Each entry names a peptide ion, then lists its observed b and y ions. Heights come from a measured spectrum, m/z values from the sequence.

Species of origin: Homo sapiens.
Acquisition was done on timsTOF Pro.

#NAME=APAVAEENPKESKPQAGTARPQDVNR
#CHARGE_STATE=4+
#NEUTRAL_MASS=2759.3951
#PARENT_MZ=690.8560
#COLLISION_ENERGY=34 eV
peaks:
705.366;100[y13^2] 388.230;96[y3]
612.299;63[b12^2] 592.810;60[y11^2]
339.203;55[b4] 364.688;53[y6^2]
568.783;51[b11^2] 941.498;46[y17^2]
877.451;45[y16^2] 1047.046;45[y19^2]
676.346;42[b13^2] 1176.089;42[y21^2]
631.316;35[y5] 1211.607;35[y22^2]
990.024;32[y18^2] 656.839;30[y12^2]
812.929;29[y15^2] 1111.567;29[y20^2]
289.162;17[y2] 410.240;17[b5]
539.282;17[b6] 769.413;17[y14^2]
240.134;16[b3] 668.325;16[b7]
557.292;9[y10^2] 728.369;8[y6]
503.257;7[y4]
//

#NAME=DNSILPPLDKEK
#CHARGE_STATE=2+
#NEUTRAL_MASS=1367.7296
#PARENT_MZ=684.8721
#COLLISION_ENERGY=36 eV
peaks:
317.109;100[b3] 230.077;96[b2]
632.361;92[y5] 826.467;75[y7]
729.414;71[y6] 939.551;52[y8]
404.250;48[y3] 430.193;40[b4]
1052.635;23[y9] 850.467;19[b8]
//

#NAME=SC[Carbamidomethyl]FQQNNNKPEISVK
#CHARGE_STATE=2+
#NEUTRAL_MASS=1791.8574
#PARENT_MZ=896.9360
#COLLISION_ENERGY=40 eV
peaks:
1028.573;100[y9] 333.213;96[y3]
1270.675;92[y11] 765.298;71[b6]
879.341;67[b7] 523.197;62[b4]
575.340;58[y5] 651.255;54[b5]
446.297;40[y4] 672.393;19[y6]
993.384;19[b8] 1142.616;19[y10]
//

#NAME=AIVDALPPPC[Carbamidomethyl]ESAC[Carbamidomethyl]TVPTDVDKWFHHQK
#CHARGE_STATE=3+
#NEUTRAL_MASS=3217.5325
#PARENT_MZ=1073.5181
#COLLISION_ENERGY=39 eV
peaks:
470.261;100[b5] 583.345;96[b6]
1318.605;66[y22^2] 1093.010;54[y18^2]
412.230;52[y3] 505.770;43[y7^2]
1468.179;43[y25^2] 399.224;39[b4]
769.381;39[y12^2] 612.817;37[y9^2]
680.398;36[b7] 1410.665;35[y24^2]
1270.078;33[y21^2] 549.289;8[y4]
1224.627;8[y9] 1321.646;8[b13]
1010.532;7[y7]
//

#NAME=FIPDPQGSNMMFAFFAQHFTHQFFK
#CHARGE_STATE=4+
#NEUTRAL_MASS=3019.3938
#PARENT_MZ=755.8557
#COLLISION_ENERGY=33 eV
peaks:
719.357;100[y11^2] 792.891;98[y12^2]
828.410;77[y13^2] 645.823;66[y10^2]
261.160;58[b2] 546.275;57[y8^2]
473.239;52[b4] 755.372;51[b7]
842.404;50[b8] 569.308;49[y4]
698.351;46[b6] 1332.102;45[y22^2]
1090.006;43[y17^2] 1162.032;43[y19^2]
1033.966;42[b18^2] 807.415;41[y6]
1218.528;41[b11] 901.944;40[y14^2]
967.464;39[y15^2] 1226.554;39[b21^2]
1087.488;37[b10] 956.447;31[b9]
1133.522;29[y18^2] 1091.542;23[y8]
294.181;22[y2] 441.250;22[y3]
954.483;21[y7] 706.367;19[y5]
1219.601;11[y9] 1274.588;9[y21^2]
610.304;8[y9^2]
//

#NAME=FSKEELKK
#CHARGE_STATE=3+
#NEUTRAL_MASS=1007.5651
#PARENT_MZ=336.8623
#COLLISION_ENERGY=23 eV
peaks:
387.740;100[y6^2] 646.377;63[y5]
517.334;58[y4] 431.256;56[y7^2]
275.208;54[y2] 388.292;47[y3]
621.288;45[b5] 774.472;25[y6]
492.245;24[b4]
//

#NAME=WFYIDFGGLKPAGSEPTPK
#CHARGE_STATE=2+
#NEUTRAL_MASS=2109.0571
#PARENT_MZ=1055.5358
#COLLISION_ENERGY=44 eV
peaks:
1452.731;100[b13] 1227.620;85[b10]
334.155;83[b2] 872.398;81[b6]
497.218;75[b3] 715.362;60[y7]
1099.525;55[b9] 610.302;54[b4]
883.452;46[y9] 1500.769;36[y15]
1238.674;35[y13] 442.266;30[y4]
345.213;25[y3] 658.341;14[y6]
725.329;14[b5] 1011.547;14[y10]
1385.742;14[y14]
//

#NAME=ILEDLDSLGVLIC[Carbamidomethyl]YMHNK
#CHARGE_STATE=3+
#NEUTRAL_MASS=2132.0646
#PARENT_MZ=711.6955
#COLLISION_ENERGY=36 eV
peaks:
852.349;100[y6] 261.156;98[y2]
398.215;91[y3] 786.388;83[b7]
775.379;75[y13^2] 1078.517;74[y8]
899.472;72[b8] 227.175;67[b2]
1055.562;63[b10] 717.865;61[y12^2]
356.218;60[b3] 692.318;58[y5]
1234.607;55[y10] 539.762;47[y8^2]
617.807;44[y10^2] 965.433;42[y7]
1347.691;40[y11] 674.349;39[y11^2]
831.921;39[y14^2] 956.494;34[b9]
426.678;25[y6^2] 483.220;25[y7^2]
529.255;22[y4] 699.356;22[b6]
889.434;22[y15^2] 471.245;21[b4]
1177.586;21[y9] 953.956;14[y16^2]
1010.498;11[y17^2] 584.329;10[b5]
589.296;9[y9^2]
//